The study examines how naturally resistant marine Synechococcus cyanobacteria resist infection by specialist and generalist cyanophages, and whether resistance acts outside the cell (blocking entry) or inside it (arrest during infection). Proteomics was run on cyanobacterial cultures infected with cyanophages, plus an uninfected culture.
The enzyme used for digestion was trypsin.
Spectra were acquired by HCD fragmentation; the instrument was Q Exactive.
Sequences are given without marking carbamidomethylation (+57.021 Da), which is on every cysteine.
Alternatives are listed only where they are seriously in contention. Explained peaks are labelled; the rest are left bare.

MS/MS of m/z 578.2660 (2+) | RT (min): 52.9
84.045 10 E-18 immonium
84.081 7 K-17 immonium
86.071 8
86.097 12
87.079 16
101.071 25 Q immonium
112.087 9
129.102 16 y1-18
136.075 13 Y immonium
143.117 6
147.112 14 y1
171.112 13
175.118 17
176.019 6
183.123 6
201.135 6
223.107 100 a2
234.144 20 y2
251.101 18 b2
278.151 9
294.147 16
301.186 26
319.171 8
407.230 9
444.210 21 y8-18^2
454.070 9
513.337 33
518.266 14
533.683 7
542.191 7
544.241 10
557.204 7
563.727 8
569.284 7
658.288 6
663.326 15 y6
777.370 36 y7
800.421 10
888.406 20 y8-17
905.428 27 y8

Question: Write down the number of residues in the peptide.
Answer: Peptide length = 10 residues.

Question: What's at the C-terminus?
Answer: Residue: lysine (K).

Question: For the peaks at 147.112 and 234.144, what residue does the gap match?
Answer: That is a gap of 87.032, so it matches serine (S) (residue mass 87.032).

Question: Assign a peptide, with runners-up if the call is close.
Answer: SYQNSENVSK [near certain]